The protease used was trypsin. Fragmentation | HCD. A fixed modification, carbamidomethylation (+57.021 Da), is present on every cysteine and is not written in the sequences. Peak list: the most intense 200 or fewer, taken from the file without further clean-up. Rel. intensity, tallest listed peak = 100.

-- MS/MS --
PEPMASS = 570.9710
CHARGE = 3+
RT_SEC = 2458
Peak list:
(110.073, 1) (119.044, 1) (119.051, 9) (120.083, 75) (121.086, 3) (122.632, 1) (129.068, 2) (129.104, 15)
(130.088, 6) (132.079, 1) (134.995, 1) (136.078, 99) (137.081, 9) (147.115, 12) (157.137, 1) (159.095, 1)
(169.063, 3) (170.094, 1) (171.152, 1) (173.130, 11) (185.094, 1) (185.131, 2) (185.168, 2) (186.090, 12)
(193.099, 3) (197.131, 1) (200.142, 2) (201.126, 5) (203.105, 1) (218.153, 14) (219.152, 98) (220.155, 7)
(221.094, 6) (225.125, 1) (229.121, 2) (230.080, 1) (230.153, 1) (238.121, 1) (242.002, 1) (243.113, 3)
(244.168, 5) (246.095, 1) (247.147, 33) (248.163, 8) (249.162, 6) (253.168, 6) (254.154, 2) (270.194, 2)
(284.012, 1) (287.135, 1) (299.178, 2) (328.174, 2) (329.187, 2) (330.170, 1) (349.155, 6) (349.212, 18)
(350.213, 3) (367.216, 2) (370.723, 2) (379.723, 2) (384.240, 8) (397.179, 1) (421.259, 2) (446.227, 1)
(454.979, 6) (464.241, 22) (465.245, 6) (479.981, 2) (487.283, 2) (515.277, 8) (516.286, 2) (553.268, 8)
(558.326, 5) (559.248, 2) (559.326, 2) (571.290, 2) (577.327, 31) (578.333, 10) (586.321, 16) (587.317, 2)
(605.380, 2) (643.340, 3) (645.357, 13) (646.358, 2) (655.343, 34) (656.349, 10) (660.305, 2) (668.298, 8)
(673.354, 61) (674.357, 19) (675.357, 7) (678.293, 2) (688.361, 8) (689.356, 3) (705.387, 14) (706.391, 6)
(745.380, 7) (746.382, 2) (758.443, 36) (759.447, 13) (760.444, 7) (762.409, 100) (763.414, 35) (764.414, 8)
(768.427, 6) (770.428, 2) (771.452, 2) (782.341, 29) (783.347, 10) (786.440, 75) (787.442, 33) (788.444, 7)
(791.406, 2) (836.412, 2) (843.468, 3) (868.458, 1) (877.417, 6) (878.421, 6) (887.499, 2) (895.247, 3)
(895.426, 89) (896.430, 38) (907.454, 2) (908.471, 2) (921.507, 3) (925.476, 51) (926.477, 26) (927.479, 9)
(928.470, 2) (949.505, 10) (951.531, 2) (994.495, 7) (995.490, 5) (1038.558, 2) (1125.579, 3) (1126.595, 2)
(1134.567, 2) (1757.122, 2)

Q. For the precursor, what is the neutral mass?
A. The calculation (m/z − 1.00728) × 3 returns 1709.891 Da.

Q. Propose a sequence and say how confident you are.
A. {"LRNMASLYGQLDTTK": "almost certain"}

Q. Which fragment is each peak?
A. {"129.104": "y(1)-H2O", "130.088": "y(1)-NH3", "136.078": "imm. Y", "137.081": "imm. Y 13C", "147.115": "y(1)", "173.130": "int. SL-CO", "185.094": "int. TT-H2O", "186.090": "int. GQ", "193.099": "int. YG-CO", "201.126": "int. SL", "203.105": "int. TT", "221.094": "int. YG", "229.121": "int. LD", "230.153": "y(2)-H2O", "246.095": "int. NM", "248.163": "y(2)", "253.168": "b(2)-NH3", "270.194": "b(2)", "328.174": "b(6)-H2O++", "330.170": "int. LDT", "349.155": "int. YGQ", "349.212": "y(3)", "350.213": "y(3) 13C", "367.216": "b(3)-NH3", "384.240": "b(3)", "446.227": "y(4)-H2O", "464.241": "y(4)", "465.245": "y(4) 13C", "487.283": "a(4)", "515.277": "b(4)", "558.326": "a(5)", "559.326": "a(5) 13C", "577.327": "y(5)", "578.333": "y(5) 13C", "586.321": "b(5)", "645.357": "a(6)", "646.358": "a(6) 13C", "655.343": "b(6)-H2O", "656.349": "b(6)-H2O 13C", "673.354": "b(6)", "674.357": "b(6) 13C", "675.357": "b(6) 13C2", "688.361": "y(6)-NH3", "705.387": "y(6)", "706.391": "y(6) 13C", "745.380": "y(7)-NH3", "746.382": "y(7)-NH3 13C", "758.443": "a(7)", "759.447": "a(7) 13C", "762.409": "y(7)", "763.414": "y(7) 13C", "764.414": "y(7) 13C2", "768.427": "b(7)-H2O", "786.440": "b(7)", "787.442": "b(7) 13C", "788.444": "b(7) 13C2", "907.454": "y(8)-H2O", "921.507": "a(8)", "925.476": "y(8)", "926.477": "y(8) 13C", "927.479": "y(8) 13C2", "949.505": "b(8)", "1038.558": "y(9)"}